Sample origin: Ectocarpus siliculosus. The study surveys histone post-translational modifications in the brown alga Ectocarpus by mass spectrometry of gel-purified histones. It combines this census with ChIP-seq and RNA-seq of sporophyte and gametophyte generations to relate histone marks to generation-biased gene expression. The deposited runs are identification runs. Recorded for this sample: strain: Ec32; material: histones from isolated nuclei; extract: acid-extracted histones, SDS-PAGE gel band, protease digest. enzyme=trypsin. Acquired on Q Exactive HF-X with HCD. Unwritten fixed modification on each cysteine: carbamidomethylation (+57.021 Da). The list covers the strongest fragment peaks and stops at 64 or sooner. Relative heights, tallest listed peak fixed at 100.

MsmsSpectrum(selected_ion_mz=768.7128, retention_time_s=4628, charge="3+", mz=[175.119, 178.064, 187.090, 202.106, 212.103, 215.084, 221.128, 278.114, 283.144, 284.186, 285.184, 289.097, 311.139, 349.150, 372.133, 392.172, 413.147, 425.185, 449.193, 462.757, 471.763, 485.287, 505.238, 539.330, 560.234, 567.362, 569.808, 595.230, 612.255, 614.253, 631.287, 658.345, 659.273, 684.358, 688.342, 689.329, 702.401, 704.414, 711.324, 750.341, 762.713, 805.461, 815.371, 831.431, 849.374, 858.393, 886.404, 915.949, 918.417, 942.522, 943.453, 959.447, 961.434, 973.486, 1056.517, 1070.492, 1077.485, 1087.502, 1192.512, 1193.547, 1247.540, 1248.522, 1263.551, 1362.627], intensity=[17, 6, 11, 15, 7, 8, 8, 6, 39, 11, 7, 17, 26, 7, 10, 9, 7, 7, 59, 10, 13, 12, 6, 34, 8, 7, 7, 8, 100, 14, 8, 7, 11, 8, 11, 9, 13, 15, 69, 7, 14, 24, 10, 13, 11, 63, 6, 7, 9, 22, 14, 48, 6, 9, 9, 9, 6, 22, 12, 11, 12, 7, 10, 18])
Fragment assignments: 175.119: y1, 462.757: y8-H2O(2+), 471.763: y8(2+), 631.287: b5-H2O, 704.414: y6, 750.341: b13(2+), 762.713: precursor-H2O(3+), 805.461: y7, 849.374: b7, 942.522: y8, 1056.517: b19-H2O(2+), 1077.485: b9, 1192.512: b10, 1263.551: b11, 1362.627: b12
Potential peptides:
- RFSEEAELDDAVHTALLTMR (prob. 90%)
Modified residues: none
Monoisotopic mass: 2303.1216 Da
Error: -2.2 ppm
Intensity explained: 19%
Cleavages seen: 8 of 19
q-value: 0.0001
Protein match: Proteasome alpha-type subunits domain-containing protein (Esi_0363_0007, D7FZD1)
Protein's organism: Ectocarpus siliculosus
Precursor neutral mass: 2303.117 Da
Residues whose order the peaks leave open: R1-E7, L8-D9, A15-M19